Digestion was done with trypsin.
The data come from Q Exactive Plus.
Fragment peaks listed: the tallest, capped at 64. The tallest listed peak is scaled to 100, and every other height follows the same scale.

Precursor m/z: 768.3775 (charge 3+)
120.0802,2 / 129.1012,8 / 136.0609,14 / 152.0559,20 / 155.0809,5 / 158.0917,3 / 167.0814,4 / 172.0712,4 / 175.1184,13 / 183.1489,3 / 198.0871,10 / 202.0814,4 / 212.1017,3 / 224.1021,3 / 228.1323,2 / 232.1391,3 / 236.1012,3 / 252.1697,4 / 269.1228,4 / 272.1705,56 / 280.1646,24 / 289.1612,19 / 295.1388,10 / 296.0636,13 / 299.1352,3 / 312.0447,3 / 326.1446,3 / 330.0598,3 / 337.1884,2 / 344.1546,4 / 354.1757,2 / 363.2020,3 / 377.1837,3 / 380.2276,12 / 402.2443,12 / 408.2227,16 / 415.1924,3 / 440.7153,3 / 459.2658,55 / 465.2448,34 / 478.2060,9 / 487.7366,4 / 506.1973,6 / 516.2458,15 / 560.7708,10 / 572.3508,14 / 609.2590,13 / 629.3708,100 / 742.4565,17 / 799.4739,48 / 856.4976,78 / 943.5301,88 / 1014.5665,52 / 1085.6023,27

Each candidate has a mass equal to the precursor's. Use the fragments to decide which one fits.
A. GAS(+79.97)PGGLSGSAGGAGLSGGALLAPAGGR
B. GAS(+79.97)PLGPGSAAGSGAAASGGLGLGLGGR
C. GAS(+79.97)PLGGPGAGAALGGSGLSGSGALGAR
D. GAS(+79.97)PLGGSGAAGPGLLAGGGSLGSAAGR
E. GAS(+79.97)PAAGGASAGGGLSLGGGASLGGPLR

(B)
Matching b and y ions: 4 for A, 15 for B, 3 for C, 4 for D and 2 for E.

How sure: very high, 99%
Ions assigned:
| m/z | ion |
|---|---|
| 155.0809 | int GP |
| 158.0917 | y1-NH3 |
| 175.1184 | y1 |
| 198.0871 | b3-H3PO4 |
| 202.0814 | int GSG |
| 212.1017 | int GPG |
| 228.1323 | int GGL |
| 232.1391 | y2 |
| 289.1612 | y3 |
| 295.1388 | b4-H3PO4 |
| 296.0636 | b3 |
| 299.1352 | int GPGS |
| 402.2443 | y4 |
| 408.2227 | b5-H3PO4 |
| 459.2658 | y5 |
| 465.2448 | b6-H3PO4 |
| 478.2060 | a5 |
| 506.1973 | b5 |
| 572.3508 | y6 |
| 629.3708 | y7 |
| 742.4565 | y8 |
| 799.4739 | y9 |
| 856.4976 | y10 |
| 943.5301 | y11 |
| 1014.5665 | y12 |
| 1085.6023 | y13 |